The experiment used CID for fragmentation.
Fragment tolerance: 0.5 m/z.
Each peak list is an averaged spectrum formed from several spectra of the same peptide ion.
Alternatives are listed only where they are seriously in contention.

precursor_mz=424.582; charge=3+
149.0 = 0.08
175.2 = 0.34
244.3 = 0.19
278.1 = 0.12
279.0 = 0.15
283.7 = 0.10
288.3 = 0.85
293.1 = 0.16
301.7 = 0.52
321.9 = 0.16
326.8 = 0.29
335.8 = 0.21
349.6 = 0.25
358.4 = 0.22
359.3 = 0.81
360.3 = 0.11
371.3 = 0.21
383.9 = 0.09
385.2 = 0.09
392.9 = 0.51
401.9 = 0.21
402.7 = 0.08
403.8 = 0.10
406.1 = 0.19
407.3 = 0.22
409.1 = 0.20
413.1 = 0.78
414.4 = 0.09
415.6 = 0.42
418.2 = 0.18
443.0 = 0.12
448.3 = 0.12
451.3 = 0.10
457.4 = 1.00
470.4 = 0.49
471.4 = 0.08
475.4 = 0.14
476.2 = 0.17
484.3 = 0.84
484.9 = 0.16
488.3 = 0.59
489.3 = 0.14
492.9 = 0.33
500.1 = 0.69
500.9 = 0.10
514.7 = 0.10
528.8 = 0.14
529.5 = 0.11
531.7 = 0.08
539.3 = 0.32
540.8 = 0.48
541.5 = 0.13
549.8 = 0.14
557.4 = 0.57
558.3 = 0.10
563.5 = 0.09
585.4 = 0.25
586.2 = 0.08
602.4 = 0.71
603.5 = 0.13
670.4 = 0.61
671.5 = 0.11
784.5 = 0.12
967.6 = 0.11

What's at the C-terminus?
That is arginine (R).

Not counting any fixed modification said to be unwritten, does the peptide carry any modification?
No modifications to list.

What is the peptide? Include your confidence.
KLEVSLNEAIR (99%)

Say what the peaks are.
y1 = 175.2, y2 = 288.3, y3 = 359.3, y4 = 488.3, y5 = 602.4, y5(2+) = 301.7, y6(2+) = 358.4, y7(2+) = 401.9, y8(2+) = 451.3, b3 = 371.3, b4 = 470.4, b5 = 557.4, b6 = 670.4, b6(2+) = 335.8, b7 = 784.5, b7(2+) = 392.9, b8(2+) = 457.4, b9(2+) = 492.9, y5-NH3 = 585.4, b6-H2O(2+) = 326.8, b7-H2O(2+) = 383.9, b8-H2O(2+) = 448.3, y3 13C = 360.3, b4 13C = 471.4, y4 13C = 489.3, b5 13C = 558.3, y5 13C = 603.5, b6 13C = 671.5

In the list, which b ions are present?
b3, b4, b5, b6, b7, b8 and b9.

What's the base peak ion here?
The signal at m/z 457.4 corresponds to b8(2+), namely the first 8 residues (KLEVSLNE), charge 2+.

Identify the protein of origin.
F-actin-capping protein subunit beta (acp2, Q9HGP5), residues 93 to 103.

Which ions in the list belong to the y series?
y1, y2, y3, y4, y5, y6, y7 and y8.